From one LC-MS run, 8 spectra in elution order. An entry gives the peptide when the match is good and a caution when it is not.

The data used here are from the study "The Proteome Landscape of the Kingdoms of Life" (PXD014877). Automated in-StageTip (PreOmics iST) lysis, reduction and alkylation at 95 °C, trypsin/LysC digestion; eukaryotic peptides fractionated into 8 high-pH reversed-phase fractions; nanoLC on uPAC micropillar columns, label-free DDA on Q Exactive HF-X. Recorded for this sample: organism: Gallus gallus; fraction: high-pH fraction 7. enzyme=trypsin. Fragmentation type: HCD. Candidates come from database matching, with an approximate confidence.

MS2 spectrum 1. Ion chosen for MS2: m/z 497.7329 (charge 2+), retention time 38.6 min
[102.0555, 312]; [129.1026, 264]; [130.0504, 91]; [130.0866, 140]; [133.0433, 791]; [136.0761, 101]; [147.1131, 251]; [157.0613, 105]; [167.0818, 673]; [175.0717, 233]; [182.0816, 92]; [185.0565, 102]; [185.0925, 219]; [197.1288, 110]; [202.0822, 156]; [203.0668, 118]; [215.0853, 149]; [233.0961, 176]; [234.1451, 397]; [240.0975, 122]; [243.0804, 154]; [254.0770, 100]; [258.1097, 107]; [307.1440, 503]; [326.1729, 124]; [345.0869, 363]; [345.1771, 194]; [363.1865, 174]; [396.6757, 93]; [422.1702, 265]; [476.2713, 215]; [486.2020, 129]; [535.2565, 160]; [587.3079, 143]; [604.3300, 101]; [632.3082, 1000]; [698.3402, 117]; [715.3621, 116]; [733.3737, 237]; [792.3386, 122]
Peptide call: EMEQLESK selected as M+1 (prob. 99%)
Assigned peaks:
- 234.1451: y_2
- 102.0555: a_1
- 129.1026: y_1-H2O
- 147.1131: y_1
- 733.3737: y_6
- 476.2713: y_4
- 345.1771: y_3-H2O
- 233.0961: a_2
- 363.1865: y_3
- 243.0804: b_2-H2O
- 587.3079: y_5-NH3
- 130.0866: y_1-NH3
- 715.3621: y_6-H2O
- 604.3300: y_5

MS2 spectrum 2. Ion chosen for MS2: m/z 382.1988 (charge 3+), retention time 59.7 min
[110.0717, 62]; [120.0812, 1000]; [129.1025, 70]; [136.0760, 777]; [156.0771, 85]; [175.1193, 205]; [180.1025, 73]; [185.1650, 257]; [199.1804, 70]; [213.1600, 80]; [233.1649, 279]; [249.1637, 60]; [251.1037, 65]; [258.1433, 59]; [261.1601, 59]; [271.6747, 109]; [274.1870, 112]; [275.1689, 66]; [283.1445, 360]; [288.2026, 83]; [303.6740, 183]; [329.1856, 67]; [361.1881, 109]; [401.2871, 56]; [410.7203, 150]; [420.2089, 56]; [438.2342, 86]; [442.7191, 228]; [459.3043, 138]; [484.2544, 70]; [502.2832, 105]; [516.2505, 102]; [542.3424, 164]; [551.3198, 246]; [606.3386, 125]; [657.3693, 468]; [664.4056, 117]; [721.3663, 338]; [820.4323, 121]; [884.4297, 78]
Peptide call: IFYDM(ox)K(cam)VR (prob. 75%)
Assigned peaks:
- 120.0812: imm F
- 136.0760: imm Y
- 657.3693: y_5-CH4SO
- 721.3663: y_5
- 233.1649: a_2
- 442.7191: y_6 2+
- 175.1193: y_1
- 303.6740: y_4 2+
- 542.3424: y_4-CH4SO
- 410.7203: y_6-CH4SO 2+
- 459.3043: y_3
- 606.3386: y_4
- 820.4323: y_6-CH4SO
- 274.1870: y_2
- 361.1881: y_5 2+
- 271.6747: y_4-CH4SO 2+
- 516.2505: y_7 2+
- 884.4297: y_6
- 484.2544: y_7-CH4SO 2+
- 329.1856: y_5-CH4SO 2+
- 261.1601: b_2

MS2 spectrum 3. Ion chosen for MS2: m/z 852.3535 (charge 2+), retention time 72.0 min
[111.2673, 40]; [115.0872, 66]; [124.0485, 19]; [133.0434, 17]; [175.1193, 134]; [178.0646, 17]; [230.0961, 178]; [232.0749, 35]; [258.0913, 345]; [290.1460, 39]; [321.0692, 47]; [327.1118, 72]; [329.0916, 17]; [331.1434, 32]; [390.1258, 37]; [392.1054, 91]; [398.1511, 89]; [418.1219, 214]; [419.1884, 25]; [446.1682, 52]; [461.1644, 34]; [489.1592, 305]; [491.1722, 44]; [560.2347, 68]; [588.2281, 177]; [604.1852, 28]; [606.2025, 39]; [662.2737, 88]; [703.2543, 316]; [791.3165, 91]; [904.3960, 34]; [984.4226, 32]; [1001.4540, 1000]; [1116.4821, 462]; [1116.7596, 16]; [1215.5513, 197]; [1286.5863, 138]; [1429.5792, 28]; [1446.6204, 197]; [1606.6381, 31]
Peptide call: PC(cam)C(cam)AVDPIENEEDR (prob. 99%)
Assigned peaks:
- 1001.4540: y_8
- 1116.4821: y_9
- 258.0913: b_2
- 703.2543: b_6
- 489.1592: b_4
- 418.1219: b_3
- 1215.5513: y_10
- 1446.6204: y_12
- 230.0961: a_2
- 588.2281: b_5
- 1286.5863: y_11
- 175.1193: y_1
- 392.1054: internal C(cam)C(cam)A
- 791.3165: y_6
- 662.2737: y_5
- 560.2347: a_5
- 446.1682: internal C(cam)AVD
- 321.0692: internal C(cam)C(cam)
- 491.1722: internal C(cam)C(cam)AV
- 290.1460: y_2
- 390.1258: a_3
- 232.0749: internal C(cam)A
- 904.3960: y_7
- 461.1644: a_4
- 331.1434: internal C(cam)AV
- 984.4226: y_8-NH3
- 1606.6381: y_13
- 1429.5792: y_12-NH3
- 419.1884: y_3
- 133.0434: imm C(cam)

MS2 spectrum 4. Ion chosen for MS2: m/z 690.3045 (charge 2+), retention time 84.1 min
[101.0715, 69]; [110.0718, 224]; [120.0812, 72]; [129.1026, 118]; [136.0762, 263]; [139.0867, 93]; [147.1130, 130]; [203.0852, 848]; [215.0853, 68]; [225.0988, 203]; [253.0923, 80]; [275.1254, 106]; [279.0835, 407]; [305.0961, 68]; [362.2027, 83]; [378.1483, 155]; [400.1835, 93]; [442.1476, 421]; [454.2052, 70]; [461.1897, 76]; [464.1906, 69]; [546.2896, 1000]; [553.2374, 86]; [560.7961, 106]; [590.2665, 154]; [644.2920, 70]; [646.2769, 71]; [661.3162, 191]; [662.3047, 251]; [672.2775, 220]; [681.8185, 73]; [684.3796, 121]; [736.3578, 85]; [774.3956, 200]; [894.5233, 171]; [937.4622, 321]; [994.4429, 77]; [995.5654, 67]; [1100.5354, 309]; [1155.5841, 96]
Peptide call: M(ox)MYYLDPSSQK selected as M+1 (prob. 55%) or MM(ox)YYLDPSSQK selected as M+1 (prob. 40%)
The site of the modification is ambiguous.
Assigned peaks under the best match:
- 546.2896: y_5
- 442.1476: b_3
- 279.0835: b_2
- 937.4622: y_8
- 1100.5354: y_9
- 136.0762: imm Y
- 774.3956: y_7
- 661.3162: y_6
- 378.1483: b_3-CH4SO
- 147.1130: y_1
- 129.1026: y_1-H2O
- 400.1835: internal PSSQ
- 362.2027: y_3
- 644.2920: y_6-NH3
- 101.0715: imm Q
- 215.0853: b_2-CH4SO

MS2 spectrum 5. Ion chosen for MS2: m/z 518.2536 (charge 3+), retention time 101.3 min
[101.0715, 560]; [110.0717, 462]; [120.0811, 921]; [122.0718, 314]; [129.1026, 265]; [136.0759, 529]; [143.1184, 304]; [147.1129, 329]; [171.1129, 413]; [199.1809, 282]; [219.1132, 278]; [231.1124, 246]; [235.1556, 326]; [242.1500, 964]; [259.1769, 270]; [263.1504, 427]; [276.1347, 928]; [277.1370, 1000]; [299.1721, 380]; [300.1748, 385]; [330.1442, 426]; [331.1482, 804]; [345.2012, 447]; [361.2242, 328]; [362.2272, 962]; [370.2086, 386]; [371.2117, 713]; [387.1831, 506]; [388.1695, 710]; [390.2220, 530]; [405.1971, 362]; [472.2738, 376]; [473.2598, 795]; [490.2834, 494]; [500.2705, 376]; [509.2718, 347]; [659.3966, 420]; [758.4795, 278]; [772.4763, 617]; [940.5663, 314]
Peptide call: LIEHSFEGMGGTFK (prob. 60%)
Assigned peaks:
- 120.0811: imm F
- 110.0717: imm H
- 509.2718: y_5
- 147.1129: y_1
- 199.1809: a_2
- 129.1026: y_1-H2O

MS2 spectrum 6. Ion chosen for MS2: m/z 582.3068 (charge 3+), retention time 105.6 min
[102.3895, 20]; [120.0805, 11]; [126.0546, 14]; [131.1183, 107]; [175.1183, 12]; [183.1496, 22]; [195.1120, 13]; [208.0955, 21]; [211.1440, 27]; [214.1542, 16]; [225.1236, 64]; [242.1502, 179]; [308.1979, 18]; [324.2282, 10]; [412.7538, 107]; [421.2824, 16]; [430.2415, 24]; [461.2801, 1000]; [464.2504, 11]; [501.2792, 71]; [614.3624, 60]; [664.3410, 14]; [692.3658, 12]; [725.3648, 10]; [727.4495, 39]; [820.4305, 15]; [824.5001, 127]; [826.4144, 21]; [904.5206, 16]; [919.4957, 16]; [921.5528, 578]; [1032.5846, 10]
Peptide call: LLH(cam)DQVGVTNFGPYK (prob. 25%) or (cam)-LLHDQVGVTNFGPYK (prob. 10%)
The site of the modification is ambiguous.
Assigned peaks under the best match:
- 826.4144: y_7
- 919.4957: b_8
- 820.4305: b_7
- 664.3410: b_5
- 464.2504: y_4
- 120.0805: imm F
- 725.3648: y_6

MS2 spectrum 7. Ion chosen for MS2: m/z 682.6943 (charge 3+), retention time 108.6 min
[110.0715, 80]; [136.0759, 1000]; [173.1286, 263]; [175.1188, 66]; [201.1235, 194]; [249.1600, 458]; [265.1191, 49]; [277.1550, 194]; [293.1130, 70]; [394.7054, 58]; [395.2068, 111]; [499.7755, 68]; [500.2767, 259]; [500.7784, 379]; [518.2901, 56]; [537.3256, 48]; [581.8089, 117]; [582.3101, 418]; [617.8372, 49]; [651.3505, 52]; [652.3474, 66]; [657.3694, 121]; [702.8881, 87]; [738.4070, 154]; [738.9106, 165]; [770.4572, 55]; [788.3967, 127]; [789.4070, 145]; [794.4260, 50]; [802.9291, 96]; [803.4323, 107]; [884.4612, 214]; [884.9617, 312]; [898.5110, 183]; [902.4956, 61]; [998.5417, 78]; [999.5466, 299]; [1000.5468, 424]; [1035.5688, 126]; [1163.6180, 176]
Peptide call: YLYEAGLAQHGAIGVTQPR selected as M+2 (prob. 99%)
Assigned peaks:
- 136.0759: imm Y
- 249.1600: a_2
- 884.9617: y_17 2+ isotope
- 173.1286: internal VT-CO
- 884.4612: y_17 2+
- 201.1235: internal VT
- 277.1550: b_2
- 898.5110: y_9
- 1163.6180: y_11
- 738.9106: y_15 2+ isotope
- 738.4070: y_15 2+
- 1035.5688: y_10
- 657.3694: y_6
- 803.4323: y_16 2+ isotope
- 802.9291: y_16 2+
- 702.8881: y_14 2+
- 110.0715: imm H
- 293.1130: internal YE
- 175.1188: y_1
- 518.2901: y_10 2+
- 770.4572: y_7
- 265.1191: internal YE-CO
- 617.8372: y_12 2+

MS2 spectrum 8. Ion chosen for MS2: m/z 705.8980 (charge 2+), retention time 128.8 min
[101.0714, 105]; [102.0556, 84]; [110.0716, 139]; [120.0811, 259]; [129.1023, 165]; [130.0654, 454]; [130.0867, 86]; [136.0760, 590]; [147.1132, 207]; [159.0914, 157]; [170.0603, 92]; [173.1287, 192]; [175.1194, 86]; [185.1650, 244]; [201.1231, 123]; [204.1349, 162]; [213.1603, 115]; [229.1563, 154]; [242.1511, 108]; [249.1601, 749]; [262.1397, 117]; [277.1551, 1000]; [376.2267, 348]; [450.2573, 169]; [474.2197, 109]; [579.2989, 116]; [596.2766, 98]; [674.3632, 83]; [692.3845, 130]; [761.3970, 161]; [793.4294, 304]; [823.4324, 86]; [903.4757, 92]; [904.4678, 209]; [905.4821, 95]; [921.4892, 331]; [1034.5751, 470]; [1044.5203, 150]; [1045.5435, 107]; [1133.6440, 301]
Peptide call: LYVIQTLETTTK selected as M+1 (prob. 99%)
Assigned peaks:
- 277.1551: b_2
- 249.1601: a_2
- 136.0760: imm Y
- 1034.5751: y_9
- 376.2267: b_3
- 921.4892: y_8
- 793.4294: y_7
- 1133.6440: y_10
- 185.1650: internal VI-CO
- 904.4678: y_8-NH3
- 147.1132: y_1
- 450.2573: y_4
- 129.1023: y_1-H2O
- 692.3845: y_6
- 579.2989: y_5
- 213.1603: internal VI
- 242.1511: internal IQ
- 101.0714: imm Q
- 903.4757: y_8-H2O
- 130.0867: y_1-NH3
- 102.0556: imm E